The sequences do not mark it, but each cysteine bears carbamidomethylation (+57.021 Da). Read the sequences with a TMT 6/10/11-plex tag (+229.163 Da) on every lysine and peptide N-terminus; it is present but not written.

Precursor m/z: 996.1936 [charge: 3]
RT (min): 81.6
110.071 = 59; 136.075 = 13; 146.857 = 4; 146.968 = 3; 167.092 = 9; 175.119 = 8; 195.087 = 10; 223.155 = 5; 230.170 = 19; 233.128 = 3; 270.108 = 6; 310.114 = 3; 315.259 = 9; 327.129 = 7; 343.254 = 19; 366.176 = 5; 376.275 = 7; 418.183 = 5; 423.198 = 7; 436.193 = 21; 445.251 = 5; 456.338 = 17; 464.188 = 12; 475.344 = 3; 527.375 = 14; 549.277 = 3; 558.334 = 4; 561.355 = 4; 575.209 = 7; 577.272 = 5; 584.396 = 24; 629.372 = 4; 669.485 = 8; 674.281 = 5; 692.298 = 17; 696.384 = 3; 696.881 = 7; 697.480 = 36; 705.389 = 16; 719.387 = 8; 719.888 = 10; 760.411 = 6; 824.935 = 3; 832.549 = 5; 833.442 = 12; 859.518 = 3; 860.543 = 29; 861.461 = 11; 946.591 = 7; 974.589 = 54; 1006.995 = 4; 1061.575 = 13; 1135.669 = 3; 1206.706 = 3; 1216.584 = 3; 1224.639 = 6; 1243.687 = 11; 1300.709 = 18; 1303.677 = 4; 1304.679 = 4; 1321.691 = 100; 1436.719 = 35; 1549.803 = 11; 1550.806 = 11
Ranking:
1. ILAGLYNPGDGHIDPYSLTMALAAGAR [confident, 99%]
PTMs: only the fixed ones | Elemental formula: C131[13C]4H213N34[15N]O39S | Precursor error: +0.2 ppm | Intensity explained: 84% | Backbone bonds with an ion: 20 of 26 | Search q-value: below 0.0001 | From protein: Dimethylglycine dehydrogenase, mitochondrial (Dmgdh, Q9DBT9) | Protein positions: 174-200
Peak identities: 175.12 y(1), 445.25 y(5), 558.33 y(6), 629.37 y(7), 760.41 y(8), 861.46 y(9), 1061.58 y(11), 1224.64 y(12), 1321.69 y(13), 1436.72 y(14), 1549.80 y(15), 1007.00 y(20)^2, 343.25 b(1), 456.34 b(2), 527.38 b(3), 584.40 b(4), 697.48 b(5), 860.54 b(6), 974.59 b(7), 1243.69 b(10), 1300.71 b(11), 719.39 b(12)^2, 833.44 b(14)^2, 1303.68 y(13)-18, 824.94 b(14)-17^2, 315.26 a(1), 669.49 a(5), 832.55 a(6), 946.59 a(7), 167.09 internal GH-28, 195.09 internal GH, 270.11 internal PGD, 310.11 internal DGH, 327.13 internal PGDG, 366.18 internal HID, 423.20 internal DGHI, 464.19 internal PGDGH, 577.27 internal PGDGHI, 110.07 immonium H, 136.08 immonium Y, 230.17 tag ion, 719.89 b(12)^2 13C, 1304.68 y(13)-18 13C, 1550.81 y(15) 13C

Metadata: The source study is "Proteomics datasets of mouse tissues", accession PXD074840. The biological material was derived from Mus musculus. Sample conditions: strain: C57BL/6N; sex: male and female mixed in TMT set. Digestion was done with trypsin. Fragmentation: HCD; instrument: Orbitrap Exploris 240.